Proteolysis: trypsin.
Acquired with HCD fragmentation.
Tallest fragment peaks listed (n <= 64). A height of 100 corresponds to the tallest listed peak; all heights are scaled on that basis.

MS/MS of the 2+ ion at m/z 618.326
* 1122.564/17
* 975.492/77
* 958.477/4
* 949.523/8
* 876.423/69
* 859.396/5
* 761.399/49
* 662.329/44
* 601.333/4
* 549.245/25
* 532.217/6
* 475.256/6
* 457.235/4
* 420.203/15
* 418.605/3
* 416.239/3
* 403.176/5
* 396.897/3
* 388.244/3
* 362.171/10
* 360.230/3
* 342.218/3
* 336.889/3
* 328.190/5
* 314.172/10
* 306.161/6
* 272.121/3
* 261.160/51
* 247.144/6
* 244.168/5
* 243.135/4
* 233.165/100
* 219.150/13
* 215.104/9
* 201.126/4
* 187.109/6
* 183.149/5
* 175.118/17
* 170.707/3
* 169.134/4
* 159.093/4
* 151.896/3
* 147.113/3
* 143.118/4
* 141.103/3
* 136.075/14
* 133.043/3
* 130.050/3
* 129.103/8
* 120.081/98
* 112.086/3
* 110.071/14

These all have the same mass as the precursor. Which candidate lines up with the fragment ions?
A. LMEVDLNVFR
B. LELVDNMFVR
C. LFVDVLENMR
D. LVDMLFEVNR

Option: C; peptide: LFVDVLENMR. Matches among the b and y ions: 2 for A, 3 for B, 12 for C and 3 for D.

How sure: high, 99%
Marked peaks:
mz,ion
233.165,a2
120.081,immonium F
975.492,y8
876.423,y7
261.160,b2
761.399,y6
662.329,y5
549.245,y4
175.118,y1
1122.564,y9
420.203,y3
219.150,int. FV-CO
314.172,int. VDV
362.171,int. FVD
215.104,int. VD
475.256,b4
187.109,int. VD-CO
532.217,y4-NH3
247.144,int. FV
306.161,y2
328.190,int. DVL
859.396,y7-NH3
403.176,y3-NH3
958.477,y8-NH3
243.135,int. LE
360.230,b3
342.218,b3-H2O
112.086,immonium R-NH3